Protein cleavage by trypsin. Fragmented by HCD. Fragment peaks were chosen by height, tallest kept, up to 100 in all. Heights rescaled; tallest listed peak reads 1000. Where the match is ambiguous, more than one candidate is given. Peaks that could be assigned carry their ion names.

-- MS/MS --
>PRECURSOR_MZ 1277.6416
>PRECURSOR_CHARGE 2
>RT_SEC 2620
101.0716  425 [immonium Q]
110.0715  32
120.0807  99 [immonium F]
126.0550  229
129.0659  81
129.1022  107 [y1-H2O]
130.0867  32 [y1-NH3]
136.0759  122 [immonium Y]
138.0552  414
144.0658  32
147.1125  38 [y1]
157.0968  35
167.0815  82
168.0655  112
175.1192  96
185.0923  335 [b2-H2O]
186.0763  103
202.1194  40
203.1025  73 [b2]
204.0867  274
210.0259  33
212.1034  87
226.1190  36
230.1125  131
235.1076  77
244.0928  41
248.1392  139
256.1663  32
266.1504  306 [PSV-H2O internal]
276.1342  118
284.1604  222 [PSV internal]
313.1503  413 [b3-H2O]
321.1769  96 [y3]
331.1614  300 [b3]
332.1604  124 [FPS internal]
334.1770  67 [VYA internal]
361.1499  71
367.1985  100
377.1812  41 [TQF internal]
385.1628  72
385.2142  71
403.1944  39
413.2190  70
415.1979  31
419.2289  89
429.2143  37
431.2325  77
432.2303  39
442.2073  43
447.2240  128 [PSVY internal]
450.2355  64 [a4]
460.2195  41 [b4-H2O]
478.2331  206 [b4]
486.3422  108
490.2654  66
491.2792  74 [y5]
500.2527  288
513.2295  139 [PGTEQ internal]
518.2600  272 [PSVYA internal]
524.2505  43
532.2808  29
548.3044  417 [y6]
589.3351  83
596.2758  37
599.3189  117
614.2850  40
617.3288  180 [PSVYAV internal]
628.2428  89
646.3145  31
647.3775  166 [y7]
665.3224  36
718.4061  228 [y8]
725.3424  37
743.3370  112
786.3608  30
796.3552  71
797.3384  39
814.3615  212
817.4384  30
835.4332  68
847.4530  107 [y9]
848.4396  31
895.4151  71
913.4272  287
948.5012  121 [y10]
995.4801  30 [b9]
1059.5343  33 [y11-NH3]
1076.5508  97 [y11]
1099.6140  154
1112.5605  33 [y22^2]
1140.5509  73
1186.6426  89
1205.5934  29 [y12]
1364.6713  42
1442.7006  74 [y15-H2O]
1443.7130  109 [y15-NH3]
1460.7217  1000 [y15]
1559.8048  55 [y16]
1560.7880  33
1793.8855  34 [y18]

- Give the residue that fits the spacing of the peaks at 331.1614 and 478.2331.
  The distance between the peaks is 147.0717, which fits the residue mass of phenylalanine (F), 147.0684.

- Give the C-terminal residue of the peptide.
  K, lysine.

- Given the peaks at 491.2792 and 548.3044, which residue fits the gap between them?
  The distance between the peaks is 57.0252, which fits the residue mass of glycine (G), 57.0215.

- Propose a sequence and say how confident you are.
  1. TTQFPSVYAVPGTEQTEAVGGLSSK: 99%

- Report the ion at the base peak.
  It is y15 at m/z 1460.7217: the last 15 residues (PGTEQTEAVGGLSSK), charge 1+.

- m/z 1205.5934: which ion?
  The peak at m/z 1205.5934 belongs to y12, i.e. the last 12 residues (EQTEAVGGLSSK), charge 1+.

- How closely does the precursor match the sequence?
  With a calculated m/z of 1277.6372, the error comes to +3.4 ppm.

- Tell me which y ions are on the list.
  y1, y3, y5, y6, y7, y8, y9, y10, y11, y12, y15, y16, y18 and y22.